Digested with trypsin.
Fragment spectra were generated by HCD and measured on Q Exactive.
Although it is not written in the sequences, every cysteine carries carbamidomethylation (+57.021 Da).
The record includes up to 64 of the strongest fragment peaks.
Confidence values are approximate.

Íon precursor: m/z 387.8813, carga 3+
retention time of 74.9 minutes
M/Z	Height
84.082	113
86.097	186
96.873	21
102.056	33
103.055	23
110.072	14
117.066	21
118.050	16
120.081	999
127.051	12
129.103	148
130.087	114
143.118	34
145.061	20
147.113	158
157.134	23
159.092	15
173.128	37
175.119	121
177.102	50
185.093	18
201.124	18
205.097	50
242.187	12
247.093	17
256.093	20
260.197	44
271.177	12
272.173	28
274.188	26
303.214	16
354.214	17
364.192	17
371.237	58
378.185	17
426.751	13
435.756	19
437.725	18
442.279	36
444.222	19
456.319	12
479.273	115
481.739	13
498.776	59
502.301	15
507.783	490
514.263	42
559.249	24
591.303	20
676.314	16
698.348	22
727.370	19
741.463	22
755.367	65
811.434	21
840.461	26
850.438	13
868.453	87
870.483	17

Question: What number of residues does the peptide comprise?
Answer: Its length is 10 residues.

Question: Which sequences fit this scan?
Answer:
- FGSEERPVLK, probability 0.99

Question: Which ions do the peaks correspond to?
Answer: 84.082 (Imm-K-NH3), 86.097 (Imm-L/I), 102.056 (Imm-E), 117.066 (internal GS-CO), 120.081 (Imm-F), 127.051 (internal GS-H2O), 129.103 (y1-H2O), 130.087 (y1-NH3), 145.061 (internal GS), 147.113 (y1), 177.102 (a2), 205.097 (b2), 242.187 (y2-H2O), 260.197 (y2), 371.237 (y6^2), 426.751 (y7-H2O^2), 435.756 (y7^2), 456.319 (y4), 479.273 (y8^2), 498.776 (y9-H2O^2), 507.783 (y9^2), 741.463 (y6)

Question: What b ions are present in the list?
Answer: b2.

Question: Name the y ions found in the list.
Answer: y1, y2, y4, y6, y7, y8 and y9.

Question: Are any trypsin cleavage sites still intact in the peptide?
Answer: No.